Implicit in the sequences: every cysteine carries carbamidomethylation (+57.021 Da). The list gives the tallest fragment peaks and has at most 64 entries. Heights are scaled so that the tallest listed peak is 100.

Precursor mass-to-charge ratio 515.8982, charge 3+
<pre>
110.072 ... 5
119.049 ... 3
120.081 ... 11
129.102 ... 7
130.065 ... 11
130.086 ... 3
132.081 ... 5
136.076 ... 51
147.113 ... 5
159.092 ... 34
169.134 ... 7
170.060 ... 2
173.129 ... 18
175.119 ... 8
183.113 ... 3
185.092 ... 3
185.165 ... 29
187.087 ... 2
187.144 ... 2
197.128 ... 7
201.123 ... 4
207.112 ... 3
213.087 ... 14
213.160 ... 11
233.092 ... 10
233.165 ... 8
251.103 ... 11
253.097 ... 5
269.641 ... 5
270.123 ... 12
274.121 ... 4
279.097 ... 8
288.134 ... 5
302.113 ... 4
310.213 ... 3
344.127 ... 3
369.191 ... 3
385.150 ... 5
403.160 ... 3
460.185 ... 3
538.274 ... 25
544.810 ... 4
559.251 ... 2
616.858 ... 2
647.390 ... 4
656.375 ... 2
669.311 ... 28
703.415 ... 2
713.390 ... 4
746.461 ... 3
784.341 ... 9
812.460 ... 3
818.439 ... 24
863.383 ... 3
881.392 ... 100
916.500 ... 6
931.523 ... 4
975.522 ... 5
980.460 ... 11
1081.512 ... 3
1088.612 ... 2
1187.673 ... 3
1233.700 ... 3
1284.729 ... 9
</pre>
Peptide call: YDWTVPDMPHER
Match confidence: 99%
Chemical formula: C69H96N18O21S; Calculated monoisotopic mass: 1544.6718 Da; Precursor error: +0.6 ppm; Share of listed intensity explained: 65%; Bond coverage: 8 of 11; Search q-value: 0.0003; From protein: Protein DD3-3 (NEMVEDRAFT_v1g100529, A7S197); Protein positions: 280-291; Protein's organism: Nematostella vectensis; Stretches of unproven order: Y1-D2, P9-E11
Peak assignments: 175.119 = y1 | 538.274 = y4 | 269.641 = y4++ | 669.311 = y5 | 784.341 = y6 | 881.392 = y7 | 980.460 = y8 | 1081.512 = y9 | 279.097 = b2 | 863.383 = y7-H2O | 251.103 = a2 | 169.134 = int(VP-CO) | 173.129 = int(TV-CO) | 183.113 = int(TV-H2O) | 185.092 = int(PD-CO) | 197.128 = int(VP) | 201.123 = int(TV) | 213.087 = int(PD) | 270.123 = int(WT-H2O) | 274.121 = int(DW-CO) | 288.134 = int(WT) | 302.113 = int(DW) | 344.127 = int(PDM) | 385.150 = int(DWT-H2O) | 403.160 = int(DWT) | 110.072 = imm H | 136.076 = imm Y | 159.092 = imm W

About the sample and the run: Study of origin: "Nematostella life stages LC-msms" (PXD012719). The analysed material came from Nematostella vectensis. enzyme=trypsin. Data acquired on Q Exactive. The software merged each recognised isotope cluster into one peak at charge 1.